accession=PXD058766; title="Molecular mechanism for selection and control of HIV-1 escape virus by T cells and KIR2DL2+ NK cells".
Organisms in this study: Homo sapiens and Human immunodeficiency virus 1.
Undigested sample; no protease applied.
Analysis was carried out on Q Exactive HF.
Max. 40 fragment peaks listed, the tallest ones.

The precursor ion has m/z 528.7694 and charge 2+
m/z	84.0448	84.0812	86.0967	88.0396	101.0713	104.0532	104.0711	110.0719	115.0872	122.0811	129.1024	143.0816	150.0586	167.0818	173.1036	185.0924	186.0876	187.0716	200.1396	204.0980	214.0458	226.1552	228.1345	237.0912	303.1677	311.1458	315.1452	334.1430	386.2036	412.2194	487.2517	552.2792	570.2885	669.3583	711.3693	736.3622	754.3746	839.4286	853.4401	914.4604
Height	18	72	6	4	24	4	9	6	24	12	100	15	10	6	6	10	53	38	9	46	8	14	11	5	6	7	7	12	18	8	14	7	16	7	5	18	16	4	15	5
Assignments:
84.0448: Q-17 immonium
84.0812: K-17 immonium
88.0396: D immonium
101.0713: Q immonium
115.0872: a2
143.0816: b2
186.0876: y2-18
187.0716: y2-17
204.0980: y2
303.1677: y3
386.2036: b4
412.2194: internal-AKDP
487.2517: y5
552.2792: b6-18
570.2885: b6
736.3622: b8-18
754.3746: b8
853.4401: b9
914.4604: y9
Plausible peptides:
* AAKDPSPSVQG | 0.99
Monoisotopic mass: 1055.5247 Da; Mass error: -0.5 ppm; Intensity explained: 62%; Protein: Clustered mitochondria protein homolog (CLUH, O75153); Protein's organism: Homo sapiens; Neutral mass: 1055.524 Da; Residues whose order the peaks leave open: K3-D4, P5-S6, P7-S8, Q10-G11